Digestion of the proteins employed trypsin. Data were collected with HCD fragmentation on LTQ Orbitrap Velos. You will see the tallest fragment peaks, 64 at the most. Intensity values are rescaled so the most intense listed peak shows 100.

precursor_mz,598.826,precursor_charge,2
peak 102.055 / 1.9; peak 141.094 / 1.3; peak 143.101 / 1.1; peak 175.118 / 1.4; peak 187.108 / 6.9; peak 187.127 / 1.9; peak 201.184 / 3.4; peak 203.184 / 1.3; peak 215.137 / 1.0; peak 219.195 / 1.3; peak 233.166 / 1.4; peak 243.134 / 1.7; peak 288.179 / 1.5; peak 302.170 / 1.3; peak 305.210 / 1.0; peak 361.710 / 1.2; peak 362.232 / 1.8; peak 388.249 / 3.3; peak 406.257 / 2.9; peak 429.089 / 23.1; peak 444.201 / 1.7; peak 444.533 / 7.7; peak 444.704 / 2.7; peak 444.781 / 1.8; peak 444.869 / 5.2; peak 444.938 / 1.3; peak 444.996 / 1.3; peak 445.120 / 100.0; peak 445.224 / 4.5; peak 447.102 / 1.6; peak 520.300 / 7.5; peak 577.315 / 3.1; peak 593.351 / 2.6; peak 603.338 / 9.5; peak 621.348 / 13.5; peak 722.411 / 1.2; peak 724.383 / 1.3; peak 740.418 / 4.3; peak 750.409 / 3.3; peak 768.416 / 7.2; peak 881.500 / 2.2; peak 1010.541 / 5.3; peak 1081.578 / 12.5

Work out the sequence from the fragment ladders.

Precursor m/z = 598.826, charge = 2+, neutral mass = 1195.637 Da.

b ions: N-terminus first, starting mass one proton (1.007):
b1 406.257: +405.250 = T with the terminal +304.21
b2 520.300: +114.043 = N
b3 621.348: +101.048 = T
b4 768.416: +147.068 = F
b5 881.500: +113.084 = L/I
b6 1010.541: +129.041 = E
b7 1081.578: +71.037 = A
Gap between the last b ion and the whole peptide (MH+, less water): 97.06 = P

For the matched peptide, (itraq8)-TNTFLEAP, the calculated mass is 1195.639 Da. Caveat: nothing in these steps tells L from I.

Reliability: 0.99
What each peak is: {"187.108": "y2", "406.257": "b1", "520.300": "b2", "621.348": "b3", "768.416": "b4", "881.500": "b5", "1010.541": "b6", "1081.578": "b7", "603.338": "b3-H2O", "750.409": "b4-H2O", "593.351": "a3", "740.418": "a4", "102.055": "immonium E", "305.210": "tag ion"}